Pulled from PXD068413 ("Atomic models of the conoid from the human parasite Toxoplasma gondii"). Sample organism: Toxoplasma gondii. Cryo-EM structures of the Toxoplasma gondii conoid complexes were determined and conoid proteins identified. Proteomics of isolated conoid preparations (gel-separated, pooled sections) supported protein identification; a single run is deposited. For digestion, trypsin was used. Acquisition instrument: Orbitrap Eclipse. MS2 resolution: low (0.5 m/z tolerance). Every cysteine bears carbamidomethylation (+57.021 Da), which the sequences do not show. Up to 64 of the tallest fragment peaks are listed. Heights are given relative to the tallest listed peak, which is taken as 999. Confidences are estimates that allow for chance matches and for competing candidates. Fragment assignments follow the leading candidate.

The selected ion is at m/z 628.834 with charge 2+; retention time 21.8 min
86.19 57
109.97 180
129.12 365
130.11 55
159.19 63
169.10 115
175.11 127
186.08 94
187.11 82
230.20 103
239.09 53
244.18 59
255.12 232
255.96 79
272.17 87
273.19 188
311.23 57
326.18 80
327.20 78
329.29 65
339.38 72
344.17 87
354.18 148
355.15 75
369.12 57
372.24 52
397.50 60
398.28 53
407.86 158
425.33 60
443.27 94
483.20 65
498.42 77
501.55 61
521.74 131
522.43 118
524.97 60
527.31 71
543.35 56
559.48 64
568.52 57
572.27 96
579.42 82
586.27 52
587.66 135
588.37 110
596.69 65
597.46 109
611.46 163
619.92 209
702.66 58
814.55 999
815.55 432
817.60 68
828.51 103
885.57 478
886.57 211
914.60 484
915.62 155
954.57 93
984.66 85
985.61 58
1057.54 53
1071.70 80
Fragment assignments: {"169.10": "b2-17", "175.11": "y1", "186.08": "b2", "255.12": "b3-18 or y2-17", "272.17": "y2", "273.19": "b3", "344.17": "a4", "354.18": "b4-18", "372.24": "b4", "407.86": "y8^2", "425.33": "b5-18", "443.27": "b5", "559.48": "y5", "619.92": "precursor-18^2", "814.55": "y8", "815.55": "y8 iso1", "885.57": "y9", "886.57": "y9 iso1", "984.66": "y10", "1071.70": "y11"}
Peptide candidates:
1) ANSVAPSAVTSPR	0.99
Modified residues: none
Molecular formula: C52H89N17O19
Theoretical neutral mass: 1255.6521 Da
Matched intensity: 48%
Bonds covered: 7 of 12
Protein's organism: Toxoplasma gondii
Residues the ladder does not order: A1-N2, P6-A8, V9-S11